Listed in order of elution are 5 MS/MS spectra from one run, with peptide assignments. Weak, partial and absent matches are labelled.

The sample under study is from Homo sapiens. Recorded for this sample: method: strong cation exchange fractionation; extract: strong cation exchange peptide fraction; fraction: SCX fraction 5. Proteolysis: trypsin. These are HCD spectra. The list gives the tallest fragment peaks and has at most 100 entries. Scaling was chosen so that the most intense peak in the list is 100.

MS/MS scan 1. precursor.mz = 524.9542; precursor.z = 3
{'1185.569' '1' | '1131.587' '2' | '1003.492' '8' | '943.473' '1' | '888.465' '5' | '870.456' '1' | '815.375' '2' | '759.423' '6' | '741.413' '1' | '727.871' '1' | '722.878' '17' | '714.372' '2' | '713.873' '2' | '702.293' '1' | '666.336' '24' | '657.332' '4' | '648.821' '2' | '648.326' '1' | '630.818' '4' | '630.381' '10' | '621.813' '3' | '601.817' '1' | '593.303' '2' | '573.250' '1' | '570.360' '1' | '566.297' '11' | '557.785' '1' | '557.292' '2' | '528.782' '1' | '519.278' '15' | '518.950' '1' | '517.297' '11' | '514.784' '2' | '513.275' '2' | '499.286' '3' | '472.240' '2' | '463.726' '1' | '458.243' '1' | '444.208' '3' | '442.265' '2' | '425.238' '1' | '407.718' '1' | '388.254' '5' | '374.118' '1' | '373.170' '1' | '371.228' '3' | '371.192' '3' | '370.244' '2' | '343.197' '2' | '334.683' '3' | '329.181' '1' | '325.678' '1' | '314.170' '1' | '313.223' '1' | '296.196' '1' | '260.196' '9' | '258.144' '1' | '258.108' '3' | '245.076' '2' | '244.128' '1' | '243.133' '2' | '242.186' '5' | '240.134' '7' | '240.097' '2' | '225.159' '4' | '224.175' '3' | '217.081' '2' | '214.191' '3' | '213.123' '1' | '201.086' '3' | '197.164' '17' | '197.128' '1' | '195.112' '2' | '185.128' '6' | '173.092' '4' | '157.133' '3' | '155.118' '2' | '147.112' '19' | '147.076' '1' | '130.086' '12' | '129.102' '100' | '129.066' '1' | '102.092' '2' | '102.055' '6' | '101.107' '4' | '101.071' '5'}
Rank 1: KIAEKDEEIEQLK, probability 99%
Matched intensity: 91%; Cleavages seen: 12 of 12; Order taken from the database: none
Peak identities:
y1+ 147.112
y2+ 260.196
y3+ 388.254
y4+ 517.297
y5+ 630.381
y6+ 759.423
y7+ 888.465
y8+ 1003.492
y9+ 1131.587
y9++ 566.297
y10++ 630.818
y11++ 666.336
y12++ 722.878
b2+ 242.186
b3+ 313.223
b4+ 442.265
b5+ 570.360
b6++ 343.197
b7++ 407.718
b8+ 943.473
b8++ 472.240
b9++ 528.782
b10++ 593.303
b11++ 657.332
b12++ 713.873
y1-H2O+ 129.102
y1-NH3+ 130.086
y3-H2O+ 370.244
y3-NH3+ 371.228
y4-H2O+ 499.286
y6-H2O+ 741.413
y7-H2O+ 870.456
y9-H2O++ 557.292
y9-NH3++ 557.785
y10-H2O++ 621.813
y12-NH3++ 714.372
b2-H2O+ 224.175
b2-NH3+ 225.159
b3-NH3+ 296.196
b4-NH3+ 425.238
b4-NH3++ 213.123
b6-NH3++ 334.683
b8-NH3++ 463.726
b11-H2O++ 648.326
b11-NH3++ 648.821
a1+ 101.107
a2+ 214.191
precursor-H2O+++ 518.950
precursor-NH3+++ 519.278
internal-IA-CO 157.133
internal-AE-CO 173.092
internal-IA 185.128
internal-AE 201.086
internal-DE-CO 217.081
internal-EQ-H2O 240.097
internal-EK-H2O 240.134
internal-EI 243.133
internal-KD 244.128
internal-DE 245.076
internal-EQ 258.108
internal-EK 258.144
internal-IAE 314.170
internal-AEK 329.181
internal-IEQ 371.192
internal-EKD 373.170
internal-DEE 374.118
internal-AEKD 444.208
imm(Q) 101.071
imm(E) 102.055

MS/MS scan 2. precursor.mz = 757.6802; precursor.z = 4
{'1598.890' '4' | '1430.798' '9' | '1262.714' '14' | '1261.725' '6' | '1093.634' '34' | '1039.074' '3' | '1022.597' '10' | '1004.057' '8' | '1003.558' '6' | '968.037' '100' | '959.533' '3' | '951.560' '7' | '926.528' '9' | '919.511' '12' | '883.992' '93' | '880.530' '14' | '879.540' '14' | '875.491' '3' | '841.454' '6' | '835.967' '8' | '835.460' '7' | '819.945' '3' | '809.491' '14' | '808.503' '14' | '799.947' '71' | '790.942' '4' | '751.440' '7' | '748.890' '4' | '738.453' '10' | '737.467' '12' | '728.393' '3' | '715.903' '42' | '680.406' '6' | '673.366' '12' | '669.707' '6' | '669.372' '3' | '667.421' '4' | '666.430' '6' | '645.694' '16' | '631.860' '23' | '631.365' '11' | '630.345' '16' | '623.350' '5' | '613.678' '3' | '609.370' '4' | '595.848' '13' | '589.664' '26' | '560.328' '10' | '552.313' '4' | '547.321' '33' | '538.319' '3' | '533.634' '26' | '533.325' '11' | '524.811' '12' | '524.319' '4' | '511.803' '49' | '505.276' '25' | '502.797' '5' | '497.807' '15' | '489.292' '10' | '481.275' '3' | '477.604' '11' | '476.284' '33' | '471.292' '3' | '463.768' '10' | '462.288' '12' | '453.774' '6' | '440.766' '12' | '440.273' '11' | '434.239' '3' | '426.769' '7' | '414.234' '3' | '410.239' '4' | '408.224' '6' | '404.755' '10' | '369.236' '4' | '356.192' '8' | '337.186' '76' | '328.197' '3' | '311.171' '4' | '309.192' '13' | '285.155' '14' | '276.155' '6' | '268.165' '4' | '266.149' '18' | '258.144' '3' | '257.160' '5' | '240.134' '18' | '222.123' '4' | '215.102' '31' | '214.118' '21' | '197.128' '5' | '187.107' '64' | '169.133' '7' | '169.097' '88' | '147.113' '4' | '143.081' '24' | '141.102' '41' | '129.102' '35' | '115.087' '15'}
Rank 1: DVKKPVAAAAAAPAPAPAPAPAPAPAKPKEEK, probability 99%
Matched intensity: 84%; Cleavages seen: 18 of 31; Order taken from the database: D1-V2, P5-A7, P17-A18, P19-A20, P21-A24, P25-K27, P28-E30
Peak identities:
y1+ 147.113
y2+ 276.155
y5+ 630.345
y8+ 926.528
y8++ 463.768
y12+ 1262.714
y12++ 631.860
y14+ 1430.798
y14++ 715.903
y14+++ 477.604
y16+ 1598.890
y16++ 799.947
y16+++ 533.634
y17++ 835.460
y18++ 883.992
y18+++ 589.664
y19++ 919.511
y20++ 968.037
y20+++ 645.694
y21++ 1003.558
y21+++ 669.372
y22++ 1039.074
b2+ 215.102
b4+ 471.292
b7+ 738.453
b8+ 809.491
b9+ 880.530
b9++ 440.766
b10+ 951.560
b10++ 476.284
b11+ 1022.597
b11++ 511.803
b12+ 1093.634
b12++ 547.321
b13++ 595.848
b14+ 1261.725
b14++ 631.365
y1-H2O+ 129.102
y2-H2O+ 258.144
y12-NH3++ 623.350
y20-NH3++ 959.533
b11-H2O++ 502.797
b12-H2O++ 538.319
b18-NH3++ 790.942
a2+ 187.107
internal-AA-CO 115.087
internal-AP-CO 141.102
internal-AA 143.081
internal-AP 169.097
internal-PV-CO 169.133
internal-PV 197.128
internal-AAA 214.118
internal-AAP 240.134
internal-PAP 266.149
internal-PVA 268.165
internal-AAAA 285.155
internal-AAAP 311.171
internal-APAP 337.186
internal-PVAAA 410.239
internal-PAPAP 434.239
internal-PVAAAA 481.275
internal-PAPAPA 505.276
y21+++ isotope 669.707
y17++ isotope 835.967
y21++ isotope 1004.057

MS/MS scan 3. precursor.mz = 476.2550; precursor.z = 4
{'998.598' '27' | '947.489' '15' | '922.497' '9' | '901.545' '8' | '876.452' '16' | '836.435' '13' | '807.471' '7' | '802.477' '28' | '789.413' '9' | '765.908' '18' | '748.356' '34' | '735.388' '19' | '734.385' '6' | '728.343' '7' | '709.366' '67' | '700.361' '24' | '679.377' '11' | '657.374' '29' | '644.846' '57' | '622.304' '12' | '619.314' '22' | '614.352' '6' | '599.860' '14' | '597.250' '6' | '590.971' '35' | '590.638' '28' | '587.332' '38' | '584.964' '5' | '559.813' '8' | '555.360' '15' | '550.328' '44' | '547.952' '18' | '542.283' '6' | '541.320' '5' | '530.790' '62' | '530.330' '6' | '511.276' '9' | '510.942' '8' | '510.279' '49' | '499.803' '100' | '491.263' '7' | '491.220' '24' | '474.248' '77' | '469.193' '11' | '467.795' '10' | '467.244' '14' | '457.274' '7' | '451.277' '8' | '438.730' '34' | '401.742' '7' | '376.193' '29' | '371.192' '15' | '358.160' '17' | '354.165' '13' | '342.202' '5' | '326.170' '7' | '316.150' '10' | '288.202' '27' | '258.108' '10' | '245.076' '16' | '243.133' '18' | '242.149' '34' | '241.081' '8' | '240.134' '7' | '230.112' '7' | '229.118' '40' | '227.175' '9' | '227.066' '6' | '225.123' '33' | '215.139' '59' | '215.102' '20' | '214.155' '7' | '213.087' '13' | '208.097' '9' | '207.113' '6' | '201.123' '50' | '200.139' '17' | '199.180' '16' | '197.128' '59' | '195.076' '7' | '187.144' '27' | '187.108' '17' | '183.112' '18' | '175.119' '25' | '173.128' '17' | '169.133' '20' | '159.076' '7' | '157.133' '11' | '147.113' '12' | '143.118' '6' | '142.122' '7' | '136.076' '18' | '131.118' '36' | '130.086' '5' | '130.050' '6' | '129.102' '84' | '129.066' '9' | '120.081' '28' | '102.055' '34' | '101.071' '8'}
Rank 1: IQELEDLLAKEKDNSR via the M+1 peak, probability 90%
Matched intensity: 36%; Cleavages seen: 13 of 15; Order taken from the database: I1-Q2, N14-S15
Peak identities:
y1+ 175.119
y3+ 376.193
y4+ 491.220
y5+ 619.314
y5+++ 207.113
y6+ 748.356
y7+ 876.452
y7++ 438.730
y8+ 947.489
y8++ 474.248
y9++ 530.790
y10++ 587.332
y11++ 644.846
y12++ 709.366
y13++ 765.908
y13+++ 510.942
b2+ 242.149
b3+ 371.192
b6+ 728.343
y12-H2O++ 700.361
b2-NH3+ 225.123
b3-NH3+ 354.165
a2+ 214.155
internal-DLL 342.202
internal-LED 358.160
internal-AKEK 457.274
imm(Q) 101.071
imm(E) 102.055
y13+++ isotope 511.276

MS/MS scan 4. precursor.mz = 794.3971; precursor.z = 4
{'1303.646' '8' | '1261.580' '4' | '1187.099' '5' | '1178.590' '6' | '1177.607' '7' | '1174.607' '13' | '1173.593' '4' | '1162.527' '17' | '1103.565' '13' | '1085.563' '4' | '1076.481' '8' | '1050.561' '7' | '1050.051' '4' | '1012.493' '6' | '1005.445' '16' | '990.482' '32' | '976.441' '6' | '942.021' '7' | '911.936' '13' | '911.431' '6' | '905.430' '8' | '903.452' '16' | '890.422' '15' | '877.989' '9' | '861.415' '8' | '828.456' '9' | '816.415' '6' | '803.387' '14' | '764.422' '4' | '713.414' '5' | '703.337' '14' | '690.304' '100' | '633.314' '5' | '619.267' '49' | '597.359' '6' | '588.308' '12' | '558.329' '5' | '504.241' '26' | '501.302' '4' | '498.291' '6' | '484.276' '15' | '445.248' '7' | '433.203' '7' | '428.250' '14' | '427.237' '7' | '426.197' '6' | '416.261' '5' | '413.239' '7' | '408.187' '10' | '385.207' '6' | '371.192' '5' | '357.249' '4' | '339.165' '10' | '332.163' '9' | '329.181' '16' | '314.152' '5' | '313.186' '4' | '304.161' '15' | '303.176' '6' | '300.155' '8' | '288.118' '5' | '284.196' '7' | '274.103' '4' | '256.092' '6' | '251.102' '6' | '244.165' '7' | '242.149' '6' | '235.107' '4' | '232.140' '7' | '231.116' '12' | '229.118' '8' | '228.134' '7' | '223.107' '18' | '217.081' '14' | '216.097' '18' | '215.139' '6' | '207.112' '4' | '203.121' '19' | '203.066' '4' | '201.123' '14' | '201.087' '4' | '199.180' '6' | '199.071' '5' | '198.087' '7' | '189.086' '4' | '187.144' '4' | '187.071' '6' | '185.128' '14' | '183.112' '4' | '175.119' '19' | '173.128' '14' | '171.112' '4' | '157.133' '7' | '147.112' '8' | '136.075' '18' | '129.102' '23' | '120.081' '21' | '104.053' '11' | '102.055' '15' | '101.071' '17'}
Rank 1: MVTLLKEKN(+0.98)DLQLQVQSEADSLADAEER, probability 45% or MVTLLKEKNDLQ(+0.98)LQVQSEADSLADAEER, probability 40% or MVTLLKEKNDLQLQ(+0.98)VQSEADSLADAEER, probability 5%
Peak identities, assuming the first:
y1+ 175.119
y2+ 304.161
y3+ 433.203
y4+ 504.241
y5+ 619.267
y6+ 690.304
y7+ 803.387
y8+ 890.422
y9+ 1005.445
y10+ 1076.481
b2+ 231.116
b3+ 332.163
b4+ 445.248
b5+ 558.329
b13++ 764.422
b14++ 828.456
b15++ 877.989
b16++ 942.021
b18++ 1050.051
b19++ 1085.563
b3-H2O+ 314.152
b4-H2O+ 427.237
b21-H2O++ 1177.607
a2+ 203.121
internal-ADS-H2O 256.092
internal-ADS 274.103
internal-SEA 288.118
internal-LAD 300.155
internal-LADA 371.192
imm(Q) 101.071
imm(E) 102.055
imm(M) 104.053
b18++ isotope 1050.561

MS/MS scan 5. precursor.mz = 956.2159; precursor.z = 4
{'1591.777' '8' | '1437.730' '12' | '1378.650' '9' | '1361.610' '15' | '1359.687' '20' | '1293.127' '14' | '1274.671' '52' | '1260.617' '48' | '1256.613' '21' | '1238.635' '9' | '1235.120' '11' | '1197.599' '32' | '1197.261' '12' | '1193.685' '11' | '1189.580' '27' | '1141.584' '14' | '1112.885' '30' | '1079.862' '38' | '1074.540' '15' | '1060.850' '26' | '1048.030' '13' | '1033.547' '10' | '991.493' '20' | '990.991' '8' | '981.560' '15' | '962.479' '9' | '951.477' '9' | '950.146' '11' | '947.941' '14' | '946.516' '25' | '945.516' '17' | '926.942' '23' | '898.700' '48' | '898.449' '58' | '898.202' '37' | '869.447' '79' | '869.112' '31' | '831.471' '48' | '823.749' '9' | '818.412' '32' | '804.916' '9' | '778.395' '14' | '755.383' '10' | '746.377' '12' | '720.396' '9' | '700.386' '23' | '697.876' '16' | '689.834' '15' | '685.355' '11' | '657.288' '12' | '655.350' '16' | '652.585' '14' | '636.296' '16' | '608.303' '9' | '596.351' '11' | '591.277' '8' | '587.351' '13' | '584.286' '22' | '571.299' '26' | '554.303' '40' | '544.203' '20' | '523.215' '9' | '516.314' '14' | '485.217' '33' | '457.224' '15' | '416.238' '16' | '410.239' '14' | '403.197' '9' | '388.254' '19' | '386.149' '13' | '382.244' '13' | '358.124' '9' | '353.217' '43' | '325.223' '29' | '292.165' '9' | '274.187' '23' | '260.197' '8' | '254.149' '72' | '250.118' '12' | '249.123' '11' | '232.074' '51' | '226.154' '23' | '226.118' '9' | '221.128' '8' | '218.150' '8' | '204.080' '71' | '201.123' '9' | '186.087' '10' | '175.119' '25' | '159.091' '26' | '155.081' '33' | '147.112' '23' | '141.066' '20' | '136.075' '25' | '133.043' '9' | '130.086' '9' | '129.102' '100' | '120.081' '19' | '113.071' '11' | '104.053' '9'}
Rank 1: C(+57.02)APGVVGPAEADIDFDIIKNDNDTFTVKYTPPGAGR via the M+1 peak, probability 75% or C(+57.02)APGVVGPAEADIDFDIIKNDN(+0.98)DTFTVKYTPPGAGR, probability 10% or C(+57.02)APGVVGPAEADIDFDIIKN(+0.98)DNDTFTVKYTPPGAGR, probability 5%
Peak identities, assuming the first:
y1+ 175.119
y6+ 554.303
y7+ 655.350
y8+ 818.412
y9+ 946.516
y13++ 697.876
y14++ 755.383
y17++ 926.942
y18++ 990.991
y22++ 1235.120
y22+++ 823.749
y29+++ 1060.850
y30+++ 1079.862
y31+++ 1112.885
y34++++ 898.202
b2+ 232.074
b4+ 386.149
b5+ 485.217
b6+ 584.286
y14-H2O++ 746.377
a1+ 133.043
a2+ 204.080
a5+ 457.224
internal-GAG 186.087
internal-APG 226.118
internal-PGV 254.149
internal-PGVV 353.217
internal-PGVVG 410.239
imm(F) 120.081
imm(Y) 136.075
y34++++ isotope 898.449
y34++++ 2nd isotope 898.700
y18++ isotope 991.493